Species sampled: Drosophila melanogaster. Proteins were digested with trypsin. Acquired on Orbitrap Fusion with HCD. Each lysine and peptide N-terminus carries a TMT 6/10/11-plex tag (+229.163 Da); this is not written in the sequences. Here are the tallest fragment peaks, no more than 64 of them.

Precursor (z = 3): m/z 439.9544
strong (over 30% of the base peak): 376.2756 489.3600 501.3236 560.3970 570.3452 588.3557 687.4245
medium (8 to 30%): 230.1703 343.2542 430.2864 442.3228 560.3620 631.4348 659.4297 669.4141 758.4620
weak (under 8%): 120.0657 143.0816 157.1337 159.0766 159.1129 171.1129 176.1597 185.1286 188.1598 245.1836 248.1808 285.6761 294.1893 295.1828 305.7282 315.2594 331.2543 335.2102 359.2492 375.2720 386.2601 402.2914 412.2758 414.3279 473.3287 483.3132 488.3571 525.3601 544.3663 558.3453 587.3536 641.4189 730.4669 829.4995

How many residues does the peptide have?
9 residues long.

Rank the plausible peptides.
* LSASVAALK	99%

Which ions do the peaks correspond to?
internal-AA	143.0816
internal-AL-28	157.1337
internal-SA	159.0766
internal-VA	171.1129
internal-AL	185.1286
intact tag	230.1703
y(2)^2	245.1836
a(1)	315.2594
b(1)	343.2542
y(1)-17	359.2492
y(1)	376.2756
a(2)	402.2914
b(2)-18	412.2758
b(2)	430.2864
a(3)	473.3287
b(3)-18	483.3132
y(2)	489.3600
b(3)	501.3236
a(4)	560.3620
y(3)	560.3970
b(4)-18	570.3452
b(4)	588.3557
y(4)	631.4348
p^2	659.4297
b(5)-18	669.4141
b(5)	687.4245
a(6)	730.4669
b(6)	758.4620
b(7)	829.4995

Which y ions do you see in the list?
y1, y2, y3 and y4.